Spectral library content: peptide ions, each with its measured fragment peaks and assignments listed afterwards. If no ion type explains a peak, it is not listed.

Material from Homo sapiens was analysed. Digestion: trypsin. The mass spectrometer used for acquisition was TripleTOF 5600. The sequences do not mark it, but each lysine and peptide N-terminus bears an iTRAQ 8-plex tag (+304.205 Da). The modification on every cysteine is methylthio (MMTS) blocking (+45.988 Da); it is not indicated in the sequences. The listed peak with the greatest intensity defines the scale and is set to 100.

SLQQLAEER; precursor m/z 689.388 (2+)
158.090=31 y1-NH3, 175.118=95 y1, 304.163=100 y2, 305.214=24 whole tag,
392.243=58 b1, 433.207=15 y3, 487.313=18 b2-H2O, 504.237=15 y4,
505.329=27 b2, 617.313=19 y5, 633.385=32 b3, 745.393=19 y6,
761.448=40 b4, 856.419=17 y7-NH3, 873.440=34 y7, 945.562=17 b6,
986.541=43 y8, 1074.592=97 b7
Conf.: confident, 99%

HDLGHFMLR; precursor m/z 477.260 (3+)
110.074=100 imm(H), 158.093=10 y1-NH3, 175.121=35 y1, 195.089=18 int. GH,
271.180=14 y2-NH3, 279.116=8 int. FM, 305.214=8 whole tag, 364.208=3 b4^2,
402.215=5 y3-NH3, 414.275=7 a1, 419.243=18 y3, 423.201=3 int. DLGH,
442.271=10 b1, 557.299=45 b2, 566.311=35 y4, 703.369=9 y5,
727.407=15 b4, 760.390=16 y6, 873.487=7 y7
Conf.: confident, 99%

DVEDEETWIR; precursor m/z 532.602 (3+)
159.094=21 imm(W), 175.120=24 y1, 245.079=8 int. ED, 271.181=4 y2-NH3,
288.204=12 y2, 305.213=14 whole tag, 420.240=100 b1, 474.285=11 y3,
491.310=10 a2, 519.307=26 b2, 575.329=22 y4, 648.351=13 b3,
686.360=5 y5-H2O, 704.377=16 y5, 763.385=12 b4, 815.402=4 y6-H2O,
948.443=8 y7
Conf.: confident, 99%

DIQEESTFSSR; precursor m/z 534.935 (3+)
102.056=8 imm(E), 175.120=8 y1, 240.099=4 int. QE-H2O, 242.150=3 int. IQ,
245.127=4 y2-NH3, 258.110=3 int. QE, 262.150=4 y2, 349.188=14 y3,
420.237=100 b1, 496.256=15 y4, 505.328=11 a2, 533.322=21 b2,
597.292=8 y5, 661.377=17 b3, 684.332=17 y6, 790.423=4 b4,
813.374=8 y7, 942.409=7 y8
Conf.: confident, 99%

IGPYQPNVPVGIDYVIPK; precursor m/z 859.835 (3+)
136.076=6 imm(Y), 279.097=6 int. DY, 418.298=34 b1, 451.317=26 y1,
475.314=14 b2, 482.262=23 int. PVGID, 548.367=100 y2, 760.521=3 y4,
835.497=3 a5, 863.498=45 b5, 923.580=3 y5, 1038.598=3 y6,
1074.603=9 b7, 1173.646=31 b8
Conf.: confident, 99%